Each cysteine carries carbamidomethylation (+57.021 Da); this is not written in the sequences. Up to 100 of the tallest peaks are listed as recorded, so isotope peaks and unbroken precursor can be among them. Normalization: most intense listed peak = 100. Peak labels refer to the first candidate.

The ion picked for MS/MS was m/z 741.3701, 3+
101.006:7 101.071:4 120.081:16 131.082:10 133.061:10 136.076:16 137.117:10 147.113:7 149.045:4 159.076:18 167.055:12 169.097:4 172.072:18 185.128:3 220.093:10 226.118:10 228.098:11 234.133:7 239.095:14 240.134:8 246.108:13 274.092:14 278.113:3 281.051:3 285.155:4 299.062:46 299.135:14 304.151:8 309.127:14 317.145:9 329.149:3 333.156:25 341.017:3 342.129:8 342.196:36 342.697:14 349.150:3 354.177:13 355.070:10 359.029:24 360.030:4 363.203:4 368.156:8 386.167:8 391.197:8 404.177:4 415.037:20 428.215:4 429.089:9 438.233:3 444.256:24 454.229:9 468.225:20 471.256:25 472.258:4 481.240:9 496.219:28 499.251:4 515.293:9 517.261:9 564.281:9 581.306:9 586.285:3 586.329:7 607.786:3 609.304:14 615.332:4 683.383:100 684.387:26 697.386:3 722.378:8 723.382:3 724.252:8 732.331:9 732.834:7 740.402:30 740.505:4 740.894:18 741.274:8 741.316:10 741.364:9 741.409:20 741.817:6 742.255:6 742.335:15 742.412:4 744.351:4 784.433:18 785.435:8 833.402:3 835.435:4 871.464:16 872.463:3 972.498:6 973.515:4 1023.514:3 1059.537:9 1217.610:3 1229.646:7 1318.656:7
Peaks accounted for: 131.08 -> a2, 159.08 -> b2, 228.10 -> b3-H2O, 240.13 -> internal-PAA, 246.11 -> b3, 285.16 -> y6-NH3++, 299.14 -> b4-H2O, 317.15 -> b4, 342.20 -> y7++, 342.70 -> y7++ isotope, 386.17 -> b5-H2O, 404.18 -> b5, 438.23 -> internal-PAAPT, 444.26 -> y4, 499.25 -> b6-H2O, 515.29 -> y5, 517.26 -> b6, 586.29 -> b7-H2O, 586.33 -> y6, 609.30 -> y13++, 683.38 -> y7, 684.39 -> y7 isotope, 741.36 -> p+++, 744.35 -> b9-H2O, 784.43 -> y8, 785.44 -> y8 isotope, 833.40 -> b10, 871.46 -> y9, 872.46 -> y9 isotope, 1023.51 -> y23-H2O++, 1059.54 -> y11, 1217.61 -> y13, 1318.66 -> y14
Top hit: SASASLSSAAATGTSTSTPAAPTAR
Estimated confidence: 99%
Modified residues: none; Calculated mass: 2221.0822 Da; Mass error: +2.8 ppm; Intensity explained: 39%; Species: Homo sapiens; Measured neutral mass: 2221.088 Da; Order not fixed by the main ion series: S1-A2, S7-A10, G13-T14, S15-T16, P22-R25

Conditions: The specimen is from Homo sapiens. Fragmentation was carried out by HCD.